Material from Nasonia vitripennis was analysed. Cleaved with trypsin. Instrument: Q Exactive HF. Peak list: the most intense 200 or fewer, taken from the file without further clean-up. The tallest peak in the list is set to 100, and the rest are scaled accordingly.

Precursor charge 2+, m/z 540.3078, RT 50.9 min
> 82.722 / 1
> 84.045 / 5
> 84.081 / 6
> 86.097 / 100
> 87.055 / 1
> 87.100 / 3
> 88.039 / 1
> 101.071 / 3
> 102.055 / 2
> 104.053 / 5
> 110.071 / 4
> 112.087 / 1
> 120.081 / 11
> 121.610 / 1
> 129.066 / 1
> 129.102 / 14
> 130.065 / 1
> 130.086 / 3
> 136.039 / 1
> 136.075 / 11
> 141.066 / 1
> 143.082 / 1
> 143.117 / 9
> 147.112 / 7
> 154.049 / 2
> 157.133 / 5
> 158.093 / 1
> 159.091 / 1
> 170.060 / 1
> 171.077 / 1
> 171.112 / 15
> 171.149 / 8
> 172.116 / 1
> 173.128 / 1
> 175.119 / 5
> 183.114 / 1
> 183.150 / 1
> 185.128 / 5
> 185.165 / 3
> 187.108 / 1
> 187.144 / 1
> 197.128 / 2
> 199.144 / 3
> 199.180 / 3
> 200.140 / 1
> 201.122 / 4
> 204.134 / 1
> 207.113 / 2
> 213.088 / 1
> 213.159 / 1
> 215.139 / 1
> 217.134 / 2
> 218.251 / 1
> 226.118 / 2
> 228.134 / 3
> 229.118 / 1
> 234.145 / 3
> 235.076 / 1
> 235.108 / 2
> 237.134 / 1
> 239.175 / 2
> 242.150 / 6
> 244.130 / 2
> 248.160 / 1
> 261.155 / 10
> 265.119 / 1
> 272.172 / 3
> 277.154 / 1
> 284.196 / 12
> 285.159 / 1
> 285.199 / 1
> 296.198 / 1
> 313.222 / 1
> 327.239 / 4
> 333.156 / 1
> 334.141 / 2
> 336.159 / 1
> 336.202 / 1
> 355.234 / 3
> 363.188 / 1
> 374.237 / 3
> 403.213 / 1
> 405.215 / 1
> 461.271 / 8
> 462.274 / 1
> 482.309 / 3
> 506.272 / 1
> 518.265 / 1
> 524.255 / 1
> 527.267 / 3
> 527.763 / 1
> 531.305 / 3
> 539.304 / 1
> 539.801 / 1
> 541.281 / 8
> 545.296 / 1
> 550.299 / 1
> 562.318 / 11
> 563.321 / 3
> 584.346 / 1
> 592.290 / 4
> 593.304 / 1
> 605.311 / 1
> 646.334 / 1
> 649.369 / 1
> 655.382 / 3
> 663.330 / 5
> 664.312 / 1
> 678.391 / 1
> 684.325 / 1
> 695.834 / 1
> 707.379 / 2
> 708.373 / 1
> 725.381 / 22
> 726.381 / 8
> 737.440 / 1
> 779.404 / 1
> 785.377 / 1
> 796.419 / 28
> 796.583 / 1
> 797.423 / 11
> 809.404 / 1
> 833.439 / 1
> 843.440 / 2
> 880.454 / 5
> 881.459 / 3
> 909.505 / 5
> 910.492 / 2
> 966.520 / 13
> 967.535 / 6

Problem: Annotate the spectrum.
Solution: 147.112 -> y1, 261.155 -> y2, 374.237 -> y3, 461.271 -> y4, 562.318 -> y5, 725.381 -> y6, 796.419 -> y7, 909.505 -> y8, 966.520 -> y9, 171.112 -> b2, 284.196 -> b3, 355.234 -> b4, 129.102 -> y1-H2O, 130.086 -> y1-NH3, 244.130 -> y2-NH3, 545.296 -> y5-NH3, 143.117 -> a2, 327.239 -> a4, 531.305 -> prec-H2O²⁺, 157.133 -> LA-CO internal, 173.128 -> SL-CO internal, 183.114 -> SL-H2O internal, 185.128 -> LA internal, 200.140 -> LN-CO internal, 201.122 -> SL internal, 207.113 -> AY-CO internal, 228.134 -> LN internal, 235.108 -> AY internal, 242.150 -> GLA internal, 265.119 -> YT internal, 405.215 -> GLAY internal, 84.081 -> Imm-K-NH3, 86.097 -> Imm-L/I, 87.055 -> Imm-N, 136.075 -> Imm-Y, 87.100 -> Imm-L/I M+1, 172.116 -> b2 M+1, 285.199 -> b3 M+1, 462.274 -> y4 M+1, 563.321 -> y5 M+1, 726.381 -> y6 M+1, 797.423 -> y7 M+1

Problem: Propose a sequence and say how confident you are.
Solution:
- LGLAYTSLNK 99%